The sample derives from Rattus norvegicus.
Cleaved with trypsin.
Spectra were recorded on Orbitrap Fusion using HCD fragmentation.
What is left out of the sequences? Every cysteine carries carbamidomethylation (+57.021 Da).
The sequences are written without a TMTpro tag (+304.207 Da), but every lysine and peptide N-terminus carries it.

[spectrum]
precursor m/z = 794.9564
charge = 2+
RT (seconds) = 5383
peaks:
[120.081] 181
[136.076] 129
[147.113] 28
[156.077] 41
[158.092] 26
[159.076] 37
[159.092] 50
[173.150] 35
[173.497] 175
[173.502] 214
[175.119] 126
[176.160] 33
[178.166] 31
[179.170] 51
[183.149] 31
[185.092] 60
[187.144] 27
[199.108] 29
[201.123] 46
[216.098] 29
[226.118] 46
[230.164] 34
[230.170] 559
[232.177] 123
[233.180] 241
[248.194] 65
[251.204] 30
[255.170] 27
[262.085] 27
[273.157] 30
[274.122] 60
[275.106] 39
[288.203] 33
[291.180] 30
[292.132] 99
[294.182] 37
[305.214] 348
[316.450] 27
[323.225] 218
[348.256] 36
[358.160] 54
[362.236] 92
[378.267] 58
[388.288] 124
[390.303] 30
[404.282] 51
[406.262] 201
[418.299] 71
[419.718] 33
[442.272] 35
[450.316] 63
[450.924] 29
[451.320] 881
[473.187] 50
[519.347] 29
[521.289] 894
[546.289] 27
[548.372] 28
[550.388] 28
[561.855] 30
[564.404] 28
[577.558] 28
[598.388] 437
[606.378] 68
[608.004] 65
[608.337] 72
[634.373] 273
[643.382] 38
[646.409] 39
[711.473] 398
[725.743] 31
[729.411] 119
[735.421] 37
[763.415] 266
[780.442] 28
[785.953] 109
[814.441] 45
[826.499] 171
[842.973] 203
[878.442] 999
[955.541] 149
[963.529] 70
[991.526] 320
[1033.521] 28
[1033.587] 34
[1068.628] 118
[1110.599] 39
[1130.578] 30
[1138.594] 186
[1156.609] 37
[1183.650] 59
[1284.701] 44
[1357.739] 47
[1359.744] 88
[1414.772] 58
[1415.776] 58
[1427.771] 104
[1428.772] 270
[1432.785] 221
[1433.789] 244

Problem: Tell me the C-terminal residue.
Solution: Lysine, symbol K.

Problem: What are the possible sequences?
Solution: TDIEDLFK
Chance of being right: 0.99
Close rivals: none found

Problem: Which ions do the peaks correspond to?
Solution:
120.081,imm(F)
305.214,tag ion
358.160,internal-DIE
378.267,a1
406.262,b1
451.320,y1
473.187,internal-DIED
521.289,b2
598.388,y2
606.378,a3
634.373,b3
711.473,y3
735.421,a4
763.415,b4
785.953,precursor-18(2+)
826.499,y4
878.442,b5
955.541,y5
963.529,a6
991.526,b6
1068.628,y6
1110.599,a7
1138.594,b7
1183.650,y7

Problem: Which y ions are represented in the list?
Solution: y1, y2, y3, y4, y5, y6 and y7.

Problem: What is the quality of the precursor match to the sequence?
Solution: With a calculated m/z of 794.9575, the error comes to -1.4 ppm.

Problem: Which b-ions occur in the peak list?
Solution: b1, b2, b3, b4, b5, b6 and b7.

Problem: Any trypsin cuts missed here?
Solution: Missed sites: 0.